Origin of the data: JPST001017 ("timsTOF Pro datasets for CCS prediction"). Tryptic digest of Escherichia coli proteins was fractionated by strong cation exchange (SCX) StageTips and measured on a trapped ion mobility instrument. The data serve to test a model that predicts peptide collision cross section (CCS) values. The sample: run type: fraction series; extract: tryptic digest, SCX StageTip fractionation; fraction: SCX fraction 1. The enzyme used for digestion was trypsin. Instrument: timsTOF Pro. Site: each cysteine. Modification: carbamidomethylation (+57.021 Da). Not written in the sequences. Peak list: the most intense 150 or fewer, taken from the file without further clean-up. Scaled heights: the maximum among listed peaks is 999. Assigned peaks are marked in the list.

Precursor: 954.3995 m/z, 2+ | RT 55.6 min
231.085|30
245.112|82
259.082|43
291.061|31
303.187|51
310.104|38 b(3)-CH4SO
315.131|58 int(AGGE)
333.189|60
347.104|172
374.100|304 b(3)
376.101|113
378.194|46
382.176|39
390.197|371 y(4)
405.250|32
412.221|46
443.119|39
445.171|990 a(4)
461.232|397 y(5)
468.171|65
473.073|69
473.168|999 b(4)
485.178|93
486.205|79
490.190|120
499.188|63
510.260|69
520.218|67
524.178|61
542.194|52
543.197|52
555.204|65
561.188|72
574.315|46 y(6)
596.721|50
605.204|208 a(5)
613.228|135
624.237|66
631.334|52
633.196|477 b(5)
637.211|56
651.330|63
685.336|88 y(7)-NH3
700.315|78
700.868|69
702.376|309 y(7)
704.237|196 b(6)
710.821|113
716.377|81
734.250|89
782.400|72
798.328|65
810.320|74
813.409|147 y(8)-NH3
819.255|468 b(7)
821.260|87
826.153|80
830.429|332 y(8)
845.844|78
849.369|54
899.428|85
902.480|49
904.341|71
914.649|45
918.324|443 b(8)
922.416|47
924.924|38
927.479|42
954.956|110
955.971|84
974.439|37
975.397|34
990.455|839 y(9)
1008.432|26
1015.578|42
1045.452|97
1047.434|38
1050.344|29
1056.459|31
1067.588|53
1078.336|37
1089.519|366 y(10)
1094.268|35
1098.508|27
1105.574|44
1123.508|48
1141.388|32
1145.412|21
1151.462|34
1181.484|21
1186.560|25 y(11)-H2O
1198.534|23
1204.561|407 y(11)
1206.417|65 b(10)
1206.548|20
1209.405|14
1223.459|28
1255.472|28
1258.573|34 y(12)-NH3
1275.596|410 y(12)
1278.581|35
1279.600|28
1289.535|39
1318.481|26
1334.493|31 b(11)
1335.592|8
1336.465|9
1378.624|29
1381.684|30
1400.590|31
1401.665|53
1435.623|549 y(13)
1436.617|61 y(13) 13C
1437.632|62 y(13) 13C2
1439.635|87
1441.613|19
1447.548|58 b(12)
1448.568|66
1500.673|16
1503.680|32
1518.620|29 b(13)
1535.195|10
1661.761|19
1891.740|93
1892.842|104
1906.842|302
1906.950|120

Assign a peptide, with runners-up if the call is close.
[Gln->pyro-Glu]-QM[Oxidation]DVCADVCQQIAGGEK (0.99)

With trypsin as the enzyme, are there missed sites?
None.

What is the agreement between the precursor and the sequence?
-0.8 ppm, based on a calculated m/z of 954.4002.

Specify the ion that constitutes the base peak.
m/z 473.168 is labelled b(4), which refers to the first 4 residues (QMDV), charge 1+.